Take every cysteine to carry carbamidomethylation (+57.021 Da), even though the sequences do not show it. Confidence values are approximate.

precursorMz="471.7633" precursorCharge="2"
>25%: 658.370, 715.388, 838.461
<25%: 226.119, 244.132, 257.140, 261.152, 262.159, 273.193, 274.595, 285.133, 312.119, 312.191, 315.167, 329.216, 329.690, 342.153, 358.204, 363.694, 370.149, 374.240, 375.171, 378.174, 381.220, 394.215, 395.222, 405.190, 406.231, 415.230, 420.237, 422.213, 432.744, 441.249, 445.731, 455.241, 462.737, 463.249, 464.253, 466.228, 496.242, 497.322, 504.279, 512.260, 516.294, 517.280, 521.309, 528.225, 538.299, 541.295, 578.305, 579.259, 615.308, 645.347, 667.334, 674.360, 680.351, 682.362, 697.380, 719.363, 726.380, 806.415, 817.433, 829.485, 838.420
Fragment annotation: y3 +GGK (261.152), y4 +I (374.240), y5 +F (521.309), y6 +H (658.370), y6^2 (329.690), y7 +G (715.388), y7^2 (358.204), b4 (422.213), b6 +FI (682.362), y3-NH3 (244.132), y5-NH3 (504.279), y8-NH3^2 (406.231), b4-NH3 (405.190), parent-NH3^2 (463.249), internal IGHF (455.241)
Possible sequences:
1. NIGHFIGGK (near certain)
Calculated mass: 941.5083 Da; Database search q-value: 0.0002; Protein's organism: Brucella abortus

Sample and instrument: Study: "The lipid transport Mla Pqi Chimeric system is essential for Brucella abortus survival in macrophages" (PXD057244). The specimen is from Brucella abortus. Sample conditions: material: cell lysate; extract: Strep-tag affinity pull-down of MpcA (MagStrep XT beads). Enzymatic digestion was performed using trypsin. MS used: timsTOF Pro.